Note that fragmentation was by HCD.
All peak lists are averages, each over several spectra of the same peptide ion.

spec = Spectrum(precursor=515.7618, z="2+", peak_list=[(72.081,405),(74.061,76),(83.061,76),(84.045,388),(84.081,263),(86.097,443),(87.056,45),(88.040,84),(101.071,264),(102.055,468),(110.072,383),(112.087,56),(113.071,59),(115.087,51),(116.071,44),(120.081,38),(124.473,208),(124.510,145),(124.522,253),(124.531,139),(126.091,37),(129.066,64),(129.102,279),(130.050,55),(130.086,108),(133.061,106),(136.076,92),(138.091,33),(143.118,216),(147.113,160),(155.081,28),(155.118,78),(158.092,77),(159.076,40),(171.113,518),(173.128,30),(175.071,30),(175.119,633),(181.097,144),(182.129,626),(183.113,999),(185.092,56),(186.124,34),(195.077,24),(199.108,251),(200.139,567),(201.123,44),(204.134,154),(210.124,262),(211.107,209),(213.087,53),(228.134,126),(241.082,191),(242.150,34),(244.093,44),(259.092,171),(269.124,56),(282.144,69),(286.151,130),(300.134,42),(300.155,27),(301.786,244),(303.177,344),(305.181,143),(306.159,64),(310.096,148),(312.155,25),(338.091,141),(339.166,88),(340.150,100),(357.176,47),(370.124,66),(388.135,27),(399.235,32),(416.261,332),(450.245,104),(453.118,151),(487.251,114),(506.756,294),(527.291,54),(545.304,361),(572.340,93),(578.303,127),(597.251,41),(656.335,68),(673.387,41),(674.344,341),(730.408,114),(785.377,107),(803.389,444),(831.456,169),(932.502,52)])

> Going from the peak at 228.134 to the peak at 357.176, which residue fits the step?
The observed gap, 129.042, agrees with the residue mass of glutamate (E), 129.043.

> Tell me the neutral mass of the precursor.
First m/z − 1.00728, then × 2: 1029.509 Da.

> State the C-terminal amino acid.
R, arginine.

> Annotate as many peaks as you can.
y1 +R = 175.12, y2 +Q = 303.18, y3 +L = 416.26, y4 +E = 545.30, y5 +E = 674.34, y6 +E = 803.39, b2 +QV = 228.13, b3 +E = 357.18, y1-NH3 = 158.09, y2-NH3 = 286.15, y3-NH3 = 399.24, y4-H2O = 527.29, y5-H2O = 656.34, y6-H2O = 785.38, b2-H2O = 210.12, b2-NH3 = 211.11, b3-H2O = 339.17, b3-NH3 = 340.15, b5-H2O = 597.25, a1 = 101.07, a2 = 200.14, precursor-H2O++ = 506.76, internal-EEE-H2O = 370.12, internal-EEE = 388.14, imm. V = 72.08, imm. E-H2O = 84.05, imm. L/I = 86.10, imm. E = 102.06, imm. R-NH3 = 112.09

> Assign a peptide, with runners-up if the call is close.
QVEEELQR
Match confidence: 0.99
Not ruled out: -

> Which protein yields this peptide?
Lhr helicase/uracil glycosylase (lhr, P30015), residues 921 to 928.

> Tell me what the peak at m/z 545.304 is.
At m/z 545.304 the ion is y4, which denotes the last 4 residues (ELQR), charge 1+.

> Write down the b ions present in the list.
b2 and b3.

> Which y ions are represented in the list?
y1, y2, y3, y4, y5 and y6.